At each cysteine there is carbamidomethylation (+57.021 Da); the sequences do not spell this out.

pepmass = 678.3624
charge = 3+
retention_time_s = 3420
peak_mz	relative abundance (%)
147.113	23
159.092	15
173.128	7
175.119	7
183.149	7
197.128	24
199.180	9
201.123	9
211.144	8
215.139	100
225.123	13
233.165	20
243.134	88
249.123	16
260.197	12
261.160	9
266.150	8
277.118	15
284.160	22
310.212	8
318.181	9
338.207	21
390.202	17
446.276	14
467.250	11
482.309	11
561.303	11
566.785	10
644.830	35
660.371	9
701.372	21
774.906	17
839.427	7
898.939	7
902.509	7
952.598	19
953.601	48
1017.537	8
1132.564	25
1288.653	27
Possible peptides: {"ELLEFLGVDDNKVDWIK": "high"}
Intensity explained: 74% | Bonds covered: 13 of 16 | Source protein: Sulfatase (Cthe_0174, A3DBT6) | Protein positions: 497-513 | Observed mass: 2032.065 Da
Labelled peaks: 215.139 a2, 243.134 b2, 644.830 y11++, 1288.653 y11, 1132.564 y9, 147.113 y1, 701.372 y12++, 338.207 b3-H2O, 233.165 int FL-CO, 390.202 int LEF, 774.906 y13++, 249.123 int EF-CO, 277.118 int EF, 159.092 W immonium, 446.276 y3, 225.123 b2-H2O, 260.197 y2, 467.250 b4-H2O, 561.303 y4, 566.785 y9++, 261.160 int FL, 660.371 y5, 318.181 int FLG, 1017.537 y8, 839.427 y14++, 902.509 y7

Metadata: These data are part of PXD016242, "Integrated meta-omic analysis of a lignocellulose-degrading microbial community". Recorded for this sample: organism: SEM1b microbial consortium (Ruminiclostridium thermocellum, Coprothermobacter proteolyticus, Methanothermobacter thermautotrophicus and others); material: cells from culture; medium: spruce cellulose medium; time: 23 h. Digestion protease: trypsin. MS instrument: Q Exactive | fragmentation: HCD.